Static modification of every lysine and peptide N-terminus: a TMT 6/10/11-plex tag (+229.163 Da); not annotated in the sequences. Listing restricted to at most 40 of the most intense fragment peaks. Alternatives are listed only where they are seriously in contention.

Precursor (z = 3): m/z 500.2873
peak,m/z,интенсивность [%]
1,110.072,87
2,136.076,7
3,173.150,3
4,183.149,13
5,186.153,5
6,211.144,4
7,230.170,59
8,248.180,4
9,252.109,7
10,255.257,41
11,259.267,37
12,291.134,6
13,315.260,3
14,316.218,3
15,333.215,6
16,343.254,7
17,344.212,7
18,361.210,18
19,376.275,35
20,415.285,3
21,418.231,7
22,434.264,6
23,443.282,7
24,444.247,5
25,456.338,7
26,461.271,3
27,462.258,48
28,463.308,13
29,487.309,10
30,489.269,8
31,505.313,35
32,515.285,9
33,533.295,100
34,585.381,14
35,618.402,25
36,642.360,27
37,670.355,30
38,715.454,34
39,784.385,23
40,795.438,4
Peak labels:
376.275 → y1
505.313 → y2
618.402 → y3
715.454 → y4
361.210 → b1
462.258 → b2
533.295 → b3
670.355 → b4
487.309 → y2-H2O
444.247 → b2-H2O
515.285 → b3-H2O
333.215 → a1
434.264 → a2
642.360 → a4
183.149 → internal-PL-CO
211.144 → internal-PL
252.109 → internal-HN
110.072 → immonium H
230.170 → cleaved tag
Possible peptides:
* MTAHNPLEK	high, 99%
Modifications: only the fixed ones; Calculated monoisotopic mass: 1497.8379 Da; Intensity explained: 72%; Bonds covered: 8 of 8; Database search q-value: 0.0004; Organism: Lathyrus oleraceus; Precursor neutral mass: 1497.840 Da

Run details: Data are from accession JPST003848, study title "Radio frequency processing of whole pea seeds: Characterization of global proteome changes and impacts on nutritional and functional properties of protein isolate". Sample origin: Lathyrus oleraceus subsp. oleraceus. Protein isolate from pea seeds, TMT labelling, fractionation into 8 fractions per plex, LC-MS/MS on Q Exactive. Recorded for this sample: material: seed protein isolate. The proteins underwent trypsin digestion. The mass spectrometer used for acquisition was Q Exactive.